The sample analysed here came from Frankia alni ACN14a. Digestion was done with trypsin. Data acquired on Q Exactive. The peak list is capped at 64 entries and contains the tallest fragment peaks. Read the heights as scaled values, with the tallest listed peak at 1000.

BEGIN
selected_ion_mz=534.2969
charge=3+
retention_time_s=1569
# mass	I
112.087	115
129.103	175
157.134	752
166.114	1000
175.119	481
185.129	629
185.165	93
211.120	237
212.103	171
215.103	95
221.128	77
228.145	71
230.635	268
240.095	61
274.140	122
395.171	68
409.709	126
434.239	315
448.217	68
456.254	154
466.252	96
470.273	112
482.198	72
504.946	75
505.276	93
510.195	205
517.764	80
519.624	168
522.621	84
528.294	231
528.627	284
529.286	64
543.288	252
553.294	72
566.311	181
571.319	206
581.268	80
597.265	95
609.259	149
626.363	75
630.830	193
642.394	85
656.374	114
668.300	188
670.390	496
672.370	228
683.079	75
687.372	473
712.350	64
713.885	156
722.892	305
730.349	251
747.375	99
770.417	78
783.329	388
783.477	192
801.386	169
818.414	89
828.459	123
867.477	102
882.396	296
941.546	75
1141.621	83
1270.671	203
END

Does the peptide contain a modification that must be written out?
Nope.

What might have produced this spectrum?
ARLETVLAGTEERR
Reliability: high

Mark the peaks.
166.114 = y2++, 157.134 = int(LA-CO), 185.129 = int(LA), 670.390 = b6, 175.119 = y1, 687.372 = y12++, 528.627 = precursor-NH3+++, 230.635 = y3++, 730.349 = y6-NH3, 211.120 = b2-NH3, 528.294 = precursor-H2O+++, 571.319 = b5, 1270.671 = b12, 630.830 = y11++, 783.477 = b7, 566.311 = y10++, 801.386 = y7-NH3, 713.885 = b13++, 409.709 = y7++, 112.087 = imm. R-NH3, 470.273 = b4, 747.375 = y6, 466.252 = y8++, 818.414 = y7, 642.394 = a6, 1141.621 = b11, 228.145 = b2
Probably co-isolated: ISPNISPSPR/2 at m/z 534.30, with 456.254 = y4, 543.288 = y5, 656.374 = y6, 770.417 = y7